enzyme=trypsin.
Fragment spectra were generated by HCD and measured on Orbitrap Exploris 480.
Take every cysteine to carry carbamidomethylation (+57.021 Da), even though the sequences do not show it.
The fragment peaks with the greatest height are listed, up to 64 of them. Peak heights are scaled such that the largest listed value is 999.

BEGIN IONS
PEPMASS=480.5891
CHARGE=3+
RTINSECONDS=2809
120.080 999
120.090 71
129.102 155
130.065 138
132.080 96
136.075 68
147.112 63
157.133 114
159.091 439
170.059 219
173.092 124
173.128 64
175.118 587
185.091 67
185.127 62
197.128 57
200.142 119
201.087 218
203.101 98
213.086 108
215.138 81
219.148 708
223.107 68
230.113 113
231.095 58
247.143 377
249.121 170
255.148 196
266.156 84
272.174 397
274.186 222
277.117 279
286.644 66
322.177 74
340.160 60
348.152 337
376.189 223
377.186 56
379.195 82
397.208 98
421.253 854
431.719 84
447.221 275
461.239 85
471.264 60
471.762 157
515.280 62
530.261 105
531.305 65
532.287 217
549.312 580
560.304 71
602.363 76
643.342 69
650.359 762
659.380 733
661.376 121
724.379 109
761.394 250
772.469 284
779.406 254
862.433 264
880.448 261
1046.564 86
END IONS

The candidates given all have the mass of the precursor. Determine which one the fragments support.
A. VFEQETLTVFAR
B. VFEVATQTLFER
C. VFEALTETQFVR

(C)

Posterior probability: 0.99
Fragment annotation:
immonium F	120.080
y3	421.253
y5	650.359
a2	219.148
y1	175.118
y4	549.312
b2	247.143
internal FEA	348.152
internal FE	277.117
b4	447.221
y7-H2O	862.433
y7	880.448
y6	779.406
y6-H2O	761.394
b3	376.189
y2	274.186
internal EA	201.087
y4-NH3	532.287
internal FE-CO	249.121
internal EA-CO	173.092
internal AL-CO	157.133
internal TQ	230.113
internal TE-H2O	213.086
internal TE-CO	203.101
y9-H2O	1046.564
internal FEAL	461.239
y7-H2O++	431.719
internal LT	215.138
b5	560.304
b6-H2O	643.342
y4-H2O	531.305
internal AL	185.127
internal TE	231.095
internal LT-H2O	197.128